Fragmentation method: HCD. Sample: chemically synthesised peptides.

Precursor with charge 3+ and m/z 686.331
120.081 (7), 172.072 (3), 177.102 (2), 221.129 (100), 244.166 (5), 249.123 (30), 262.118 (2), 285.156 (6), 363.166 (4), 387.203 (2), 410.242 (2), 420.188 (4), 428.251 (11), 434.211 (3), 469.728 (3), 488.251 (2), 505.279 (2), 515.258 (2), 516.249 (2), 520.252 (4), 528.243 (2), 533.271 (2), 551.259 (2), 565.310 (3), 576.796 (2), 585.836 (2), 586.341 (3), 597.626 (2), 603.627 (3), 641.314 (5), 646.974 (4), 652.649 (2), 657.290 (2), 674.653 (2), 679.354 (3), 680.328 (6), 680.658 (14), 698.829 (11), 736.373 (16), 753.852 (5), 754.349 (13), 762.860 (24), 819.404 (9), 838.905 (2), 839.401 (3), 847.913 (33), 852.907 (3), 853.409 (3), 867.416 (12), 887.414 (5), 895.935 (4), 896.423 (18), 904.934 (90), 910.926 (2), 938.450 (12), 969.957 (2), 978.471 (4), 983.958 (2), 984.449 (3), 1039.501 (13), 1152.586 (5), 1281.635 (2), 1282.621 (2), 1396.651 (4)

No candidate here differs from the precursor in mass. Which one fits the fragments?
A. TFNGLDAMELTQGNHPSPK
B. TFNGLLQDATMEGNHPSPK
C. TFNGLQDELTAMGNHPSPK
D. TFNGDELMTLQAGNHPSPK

C fits best.

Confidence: high
Fragment matches: 244.166 y(2) | 428.251 y(4) | 565.310 y(5) | 679.354 y(6) | 736.373 y(7) | 867.416 y(8) | 434.211 y(8)^2 | 938.450 y(9) | 469.728 y(9)^2 | 1039.501 y(10) | 520.252 y(10)^2 | 1152.586 y(11) | 576.796 y(11)^2 | 1281.635 y(12) | 641.314 y(12)^2 | 1396.651 y(13) | 698.829 y(13)^2 | 762.860 y(14)^2 | 819.404 y(15)^2 | 847.913 y(16)^2 | 904.934 y(17)^2 | 603.627 y(17)^3 | 978.471 y(18)^2 | 652.649 y(18)^3 | 249.123 b(2) | 363.166 b(3) | 420.188 b(4) | 533.271 b(5) | 410.242 y(4)-H2O | 753.852 y(14)-H2O^2 | 754.349 y(14)-NH3^2 | 838.905 y(16)-H2O^2 | 839.401 y(16)-NH3^2 | 895.935 y(17)-H2O^2 | 896.423 y(17)-NH3^2 | 969.957 y(18)-NH3^2 | 515.258 b(5)-H2O | 516.249 b(5)-NH3 | 221.129 a(2) | 505.279 a(5) | 680.328 p-H2O^3 | 680.658 p-NH3^3 | 172.072 internal NG | 262.118 internal FN | 285.156 internal NGL | 120.081 F immonium